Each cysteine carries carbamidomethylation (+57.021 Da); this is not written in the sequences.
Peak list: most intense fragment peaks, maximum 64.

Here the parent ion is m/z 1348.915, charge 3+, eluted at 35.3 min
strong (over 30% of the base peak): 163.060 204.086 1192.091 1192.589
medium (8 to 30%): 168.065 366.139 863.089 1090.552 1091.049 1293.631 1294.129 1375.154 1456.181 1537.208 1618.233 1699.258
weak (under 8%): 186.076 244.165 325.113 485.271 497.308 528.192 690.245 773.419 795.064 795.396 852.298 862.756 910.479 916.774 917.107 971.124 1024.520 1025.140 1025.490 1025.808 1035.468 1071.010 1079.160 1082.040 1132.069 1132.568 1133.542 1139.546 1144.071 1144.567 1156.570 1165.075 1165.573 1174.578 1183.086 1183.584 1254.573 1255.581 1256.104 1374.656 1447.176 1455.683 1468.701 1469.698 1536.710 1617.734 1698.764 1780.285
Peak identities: y(2) (244.17), y(5) (497.31), y(7) (773.42), y(8) (910.48), y(9) (1024.52), y(10) (1139.55), y(11) (1254.57), y(13) (1468.70), b(5) (485.27), HexNAc-2H2O oxonium (168.07), HexNAc-H2O oxonium (186.08), HexNAc oxonium (204.09), HexHexNAc oxonium (366.14), Hex2HexNAc oxonium (528.19), Y1^3 (795.06), Y2^3 (862.76), Y3^3 (916.77), Y0^2 (1090.55), Y1^2 (1192.09), Y2^2 (1293.63), Y3^2 (1374.66), Y4^2 (1455.68), Y5^2 (1536.71), Y1^3 13C (795.40), Y2^3 13C (863.09), Y3^3 13C (917.11), Y0^2 13C (1091.05), Y1^2 13C (1192.59), y(11) 13C (1255.58), Y2^2 13C (1294.13), Y3^2 13C (1375.15), Y4^2 13C (1456.18), y(13) 13C (1469.70), Y5^2 13C (1537.21)
Leading candidate: GGKLEN(HexNAc2Hex9)LTLDDNHFEGPVPK, 90%
Molecular formula: C166H266N28O87 | Matched intensity: 72% | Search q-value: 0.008 | Precursor neutral mass: 4043.723 Da

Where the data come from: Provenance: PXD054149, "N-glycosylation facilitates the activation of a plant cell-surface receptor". Organism(s): Arabidopsis thaliana. MIK2-HA immunopurified from 35S::MIK2-HA seedlings with anti-HA agarose, SDS-PAGE gel band in-gel trypsin digestion; nano-LC C18 60-min gradient, Orbitrap Fusion Lumos DDA with HCD-product-dependent EThcD for glycopeptides. Recorded for this sample: material: seedlings, MIK2-HA gel band; genotype: 35S::MIK2-HA overexpression; time: 2 weeks; medium: 1/2 MS plates; extract: anti-HA immunoprecipitation, in-gel trypsin digest. Proteins were cut into peptides with trypsin. Instrument and fragmentation method: Orbitrap Fusion Lumos, HCD.